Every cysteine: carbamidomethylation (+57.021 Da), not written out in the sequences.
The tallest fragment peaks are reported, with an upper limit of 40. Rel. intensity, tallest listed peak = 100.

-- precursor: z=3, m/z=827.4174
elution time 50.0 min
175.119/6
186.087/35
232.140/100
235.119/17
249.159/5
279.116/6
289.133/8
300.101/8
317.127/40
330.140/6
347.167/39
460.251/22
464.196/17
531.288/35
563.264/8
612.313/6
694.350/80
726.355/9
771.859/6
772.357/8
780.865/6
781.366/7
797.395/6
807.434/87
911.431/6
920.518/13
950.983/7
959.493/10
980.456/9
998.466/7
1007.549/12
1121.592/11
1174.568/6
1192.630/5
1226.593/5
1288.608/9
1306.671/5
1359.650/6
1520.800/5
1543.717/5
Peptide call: NAMFVPHYTLNANSIIYALN(deam)GR (confident, 99%)
Modifications: deamidation on N20
Elemental formula: C112H170N30O32S
Calculated monoisotopic mass: 2479.2318 Da
Intensity explained: 94%
Bonds covered: 17 of 21
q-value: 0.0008
From protein: Glycinin G2 (GY2, P04405)
Protein positions: 357-378
Taxon: Glycine max
Precursor neutral mass: 2479.230 Da
Peak assignments:
175.119/6 [y1]
186.087/35 [b2]
232.140/100 [y2]
235.119/17 [int(PH)]
249.159/5 [unknown]
279.116/6 [int(MF)]
289.133/8 [a3]
300.101/8 [b3-NH3]
317.127/40 [b3]
330.140/6 [y3-NH3]
347.167/39 [y3]
460.251/22 [y4]
464.196/17 [b4]
531.288/35 [y5]
563.264/8 [b5]
612.313/6 [int(PHYTL)]
694.350/80 [y6]
726.355/9 [int(PHYTLN)]
771.859/6 [b14-H2O(2+)]
772.357/8 [b14-NH3(2+)]
780.865/6 [b14(2+)]
781.366/7 [b14(2+) isotope]
797.395/6 [unknown]
807.434/87 [y7]
911.431/6 [unknown]
920.518/13 [y8]
950.983/7 [y17-NH3(2+)]
959.493/10 [y17(2+)]
980.456/9 [unknown]
998.466/7 [unknown]
1007.549/12 [y9]
1121.592/11 [y10]
1174.568/6 [b10]
1192.630/5 [y11]
1226.593/5 [unknown]
1288.608/9 [b11]
1306.671/5 [y12]
1359.650/6 [b12]
1520.800/5 [y14]
1543.717/5 [unknown]

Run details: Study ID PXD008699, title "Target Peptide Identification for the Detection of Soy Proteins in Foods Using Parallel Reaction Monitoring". Species: Glycine max. Sample conditions: material: seed (soy ingredient); extract: Tris-HCl urea DTT PVPP buffer, tryptic digest. Enzyme: trypsin. Data were collected with HCD fragmentation on Q Exactive.